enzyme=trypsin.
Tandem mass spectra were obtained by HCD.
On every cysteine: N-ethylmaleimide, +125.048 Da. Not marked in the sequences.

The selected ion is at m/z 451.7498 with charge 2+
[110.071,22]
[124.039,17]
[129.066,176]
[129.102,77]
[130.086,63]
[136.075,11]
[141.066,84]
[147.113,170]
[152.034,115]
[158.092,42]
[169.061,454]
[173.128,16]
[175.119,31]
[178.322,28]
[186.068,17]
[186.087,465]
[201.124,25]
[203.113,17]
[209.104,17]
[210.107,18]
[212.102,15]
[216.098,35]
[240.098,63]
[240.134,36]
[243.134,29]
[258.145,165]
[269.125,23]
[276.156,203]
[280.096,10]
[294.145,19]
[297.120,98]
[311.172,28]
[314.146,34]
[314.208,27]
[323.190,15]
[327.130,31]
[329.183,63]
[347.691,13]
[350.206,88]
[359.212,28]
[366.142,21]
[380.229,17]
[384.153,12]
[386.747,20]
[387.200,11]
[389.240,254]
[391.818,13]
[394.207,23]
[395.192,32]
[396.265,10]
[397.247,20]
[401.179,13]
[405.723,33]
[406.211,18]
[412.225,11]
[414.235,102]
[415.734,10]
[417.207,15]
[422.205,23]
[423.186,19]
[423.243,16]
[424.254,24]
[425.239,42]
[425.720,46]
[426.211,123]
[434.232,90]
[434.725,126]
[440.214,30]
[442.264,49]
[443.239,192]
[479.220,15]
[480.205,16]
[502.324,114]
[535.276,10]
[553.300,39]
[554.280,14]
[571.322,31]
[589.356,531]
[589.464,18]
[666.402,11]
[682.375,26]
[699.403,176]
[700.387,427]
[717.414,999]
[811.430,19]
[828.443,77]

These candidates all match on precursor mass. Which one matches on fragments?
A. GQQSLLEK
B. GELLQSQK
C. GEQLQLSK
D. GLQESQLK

Answer: A
Matched b and y fragment ions: 11 for A, 2 for B, 2 for C and 2 for D.

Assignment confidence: near certain
Ions assigned: y1 147.113; y2 276.156; y3 389.240; y4 502.324; y5 589.356; y6 717.414; y6(2+) 359.212; y7(2+) 423.243; b2 186.087; b3 314.146; b4 401.179; y1-H2O 129.102; y1-NH3 130.086; y2-H2O 258.145; y6-H2O 699.403; y6-NH3 700.387; y6-H2O(2+) 350.206; y7-NH3 828.443; y7-H2O(2+) 414.235; b2-NH3 169.061; b3-NH3 297.120; b4-NH3 384.153; a2 158.092; precursor-NH3(2+) 443.239; internal SL-CO 173.128; internal SL 201.124; internal QS 216.098; internal LE 243.134; internal QSL-H2O 311.172; internal SLL 314.208; internal QSL 329.183; internal QSLL 442.264